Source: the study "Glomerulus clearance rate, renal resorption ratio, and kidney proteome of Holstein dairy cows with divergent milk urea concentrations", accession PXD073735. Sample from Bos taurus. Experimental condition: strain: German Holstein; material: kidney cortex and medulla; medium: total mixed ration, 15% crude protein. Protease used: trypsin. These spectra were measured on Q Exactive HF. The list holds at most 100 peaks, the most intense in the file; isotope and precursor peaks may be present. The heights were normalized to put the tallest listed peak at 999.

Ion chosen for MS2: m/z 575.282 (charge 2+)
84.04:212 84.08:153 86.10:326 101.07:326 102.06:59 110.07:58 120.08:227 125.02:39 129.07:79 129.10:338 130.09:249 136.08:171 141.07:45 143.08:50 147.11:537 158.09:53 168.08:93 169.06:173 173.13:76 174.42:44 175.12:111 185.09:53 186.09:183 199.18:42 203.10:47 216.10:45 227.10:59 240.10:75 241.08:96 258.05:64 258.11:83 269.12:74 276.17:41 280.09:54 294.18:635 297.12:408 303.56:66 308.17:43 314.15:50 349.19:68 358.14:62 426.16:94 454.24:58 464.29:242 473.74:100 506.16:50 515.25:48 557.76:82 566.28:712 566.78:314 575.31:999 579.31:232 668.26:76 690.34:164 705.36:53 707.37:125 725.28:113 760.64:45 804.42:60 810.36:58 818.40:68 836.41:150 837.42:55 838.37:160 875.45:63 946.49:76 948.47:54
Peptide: QGQEQDGIFK (very strong, 99%)
Modifications: none
Molecular formula: C49H76N14O18
Calculated monoisotopic mass: 1148.5462 Da
Intensity explained: 69%
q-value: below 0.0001
Species: Bos taurus
Stretches of unproven order: Q1-G2, G7-I8
Annotation: 84.04 -> immonium E-H2O, 84.08 -> immonium K-NH3, 86.10 -> immonium L/I, 101.07 -> a1, 102.06 -> immonium E, 120.08 -> immonium F, 129.10 -> y1-H2O, 130.09 -> y1-NH3, 147.11 -> y1, 158.09 -> a2, 168.08 -> b2-H2O, 169.06 -> b2-NH3, 186.09 -> b2, 240.10 -> internal QE-H2O, 258.11 -> internal QE, 276.17 -> y2-H2O, 294.18 -> y2, 297.12 -> b3-NH3, 314.15 -> b3, 426.16 -> b4-NH3, 464.29 -> y4, 473.74 -> y8-H2O²⁺, 566.28 -> prec-H2O²⁺, 566.78 -> prec-H2O²⁺ iso1, 579.31 -> y5, 668.26 -> b6-H2O, 690.34 -> y6-NH3, 707.37 -> y6, 725.28 -> b7-H2O, 818.40 -> y7-H2O, 836.41 -> y7, 837.42 -> y7 iso1, 838.37 -> b8-H2O